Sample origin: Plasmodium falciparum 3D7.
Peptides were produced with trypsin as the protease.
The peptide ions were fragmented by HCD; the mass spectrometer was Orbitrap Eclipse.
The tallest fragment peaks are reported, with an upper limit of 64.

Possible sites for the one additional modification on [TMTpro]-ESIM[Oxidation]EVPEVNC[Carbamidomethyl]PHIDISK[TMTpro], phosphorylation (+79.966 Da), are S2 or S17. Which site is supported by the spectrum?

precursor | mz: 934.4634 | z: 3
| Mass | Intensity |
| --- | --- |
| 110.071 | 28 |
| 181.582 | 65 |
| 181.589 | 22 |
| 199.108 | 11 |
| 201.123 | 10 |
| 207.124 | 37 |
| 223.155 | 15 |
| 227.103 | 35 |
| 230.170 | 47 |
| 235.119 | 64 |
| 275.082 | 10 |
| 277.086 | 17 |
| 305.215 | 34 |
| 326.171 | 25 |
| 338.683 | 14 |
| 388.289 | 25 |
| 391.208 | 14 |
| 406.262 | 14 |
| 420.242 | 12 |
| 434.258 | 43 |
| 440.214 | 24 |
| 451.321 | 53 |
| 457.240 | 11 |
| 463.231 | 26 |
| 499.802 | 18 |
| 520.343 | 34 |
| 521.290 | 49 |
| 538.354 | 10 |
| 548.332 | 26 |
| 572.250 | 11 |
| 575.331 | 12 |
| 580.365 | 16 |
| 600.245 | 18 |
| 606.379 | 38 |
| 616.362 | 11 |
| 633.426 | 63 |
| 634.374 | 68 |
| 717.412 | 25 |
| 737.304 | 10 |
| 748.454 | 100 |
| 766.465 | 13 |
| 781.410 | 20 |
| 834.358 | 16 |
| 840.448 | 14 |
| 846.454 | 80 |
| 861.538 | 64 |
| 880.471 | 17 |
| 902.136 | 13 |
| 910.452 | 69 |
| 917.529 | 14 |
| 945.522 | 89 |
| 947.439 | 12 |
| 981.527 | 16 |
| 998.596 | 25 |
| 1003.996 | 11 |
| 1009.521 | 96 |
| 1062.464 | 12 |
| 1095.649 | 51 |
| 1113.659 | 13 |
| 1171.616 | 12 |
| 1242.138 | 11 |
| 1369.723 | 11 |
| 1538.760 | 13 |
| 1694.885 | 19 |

Modified at S17: [TMTpro]-ESIM[Oxidation]EVPEVNC[Carbamidomethyl]PHIDIS[Phospho]K[TMTpro]. b3+ at 634.374, b5+ at 910.452 and b6+ at 1009.521 can be matched with the modification on S17, but not with it on S2.

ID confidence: very strong, 99%
Identified fragments:
ion	m/z
y1+	451.32
b1+	434.26
b2+	521.29
b3+	634.37
b4+	781.41
b5+	910.45
b6+	1009.52
y2-H3PO4+	520.34
y3-H3PO4+	633.43
y4-H3PO4+	748.45
y5-H3PO4+	861.54
y6-H3PO4+	998.60
y6-H3PO4++	499.80
y7-H3PO4+	1095.65
y7-H3PO4++	548.33
y9-H3PO4+	1369.72
y12-H3PO4+	1694.89
b3-H2O+	616.36
b4-CH4SO+	717.41
b5-CH4SO+	846.45
b6-CH4SO+	945.52
b8-CH4SO+	1171.62
a1+	406.26
a3+	606.38
a6+	981.53
PE-CO internal	199.11
SI internal	201.12
PH-CO internal	207.12
PE internal	227.10
PH internal	235.12
NC[Carbamidomethyl] internal	275.08
M[Oxidation]E internal	277.09
EVP internal	326.17
PEVN internal	440.21
PHID internal	463.23
PEVNC[Carbamidomethyl] internal	600.25
Imm-H	110.07
tag ion	305.22